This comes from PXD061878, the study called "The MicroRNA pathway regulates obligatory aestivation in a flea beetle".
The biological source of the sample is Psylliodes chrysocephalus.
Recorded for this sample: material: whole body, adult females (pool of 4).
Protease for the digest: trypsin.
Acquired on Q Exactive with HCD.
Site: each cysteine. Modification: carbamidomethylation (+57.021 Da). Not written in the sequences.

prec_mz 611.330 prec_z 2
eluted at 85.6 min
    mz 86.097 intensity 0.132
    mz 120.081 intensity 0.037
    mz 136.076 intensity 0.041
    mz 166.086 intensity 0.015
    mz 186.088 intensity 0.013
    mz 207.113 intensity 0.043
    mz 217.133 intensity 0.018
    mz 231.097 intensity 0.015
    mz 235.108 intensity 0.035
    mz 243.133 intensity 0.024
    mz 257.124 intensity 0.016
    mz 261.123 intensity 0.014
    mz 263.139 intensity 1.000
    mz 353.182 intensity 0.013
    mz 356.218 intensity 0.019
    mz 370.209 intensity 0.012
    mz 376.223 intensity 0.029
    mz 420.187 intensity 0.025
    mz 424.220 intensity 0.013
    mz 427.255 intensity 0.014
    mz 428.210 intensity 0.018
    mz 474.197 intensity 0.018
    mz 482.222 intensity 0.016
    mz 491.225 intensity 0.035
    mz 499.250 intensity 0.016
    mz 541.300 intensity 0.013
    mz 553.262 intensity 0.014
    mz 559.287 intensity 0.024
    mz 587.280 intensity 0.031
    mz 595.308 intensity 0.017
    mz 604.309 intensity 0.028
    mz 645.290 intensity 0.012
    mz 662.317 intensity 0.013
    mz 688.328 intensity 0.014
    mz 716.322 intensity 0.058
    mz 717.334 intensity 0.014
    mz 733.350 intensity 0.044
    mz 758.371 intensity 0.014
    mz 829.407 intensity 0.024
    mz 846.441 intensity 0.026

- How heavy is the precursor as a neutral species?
  1220.645 Da, calculated as (m/z − 1.00728) × 2.

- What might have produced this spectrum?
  {"AYANALEIIPF": "99%"}

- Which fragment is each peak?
  y(1) +F (166.086), y(2) +P (263.139), y(3) +I (376.223), b(2) +AY (235.108), b(4) +AN (420.187), b(5) +A (491.225), b(6) +L (604.309), b(7) +E (733.350), b(8) +I (846.441), b(5)-NH3 (474.197), b(6)-NH3 (587.280), b(7)-NH3 (716.322), b(8)-NH3 (829.407), a(2) (207.113), AN internal (186.088), LE internal (243.133), ANA internal (257.124), LEI internal (356.218), ANAL internal (370.209), ALEI internal (427.255), imm. L/I (86.097), imm. F (120.081), imm. Y (136.076)

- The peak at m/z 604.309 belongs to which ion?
  The signal at m/z 604.309 is annotated b(6): the first 6 residues (AYANAL), charge 1+.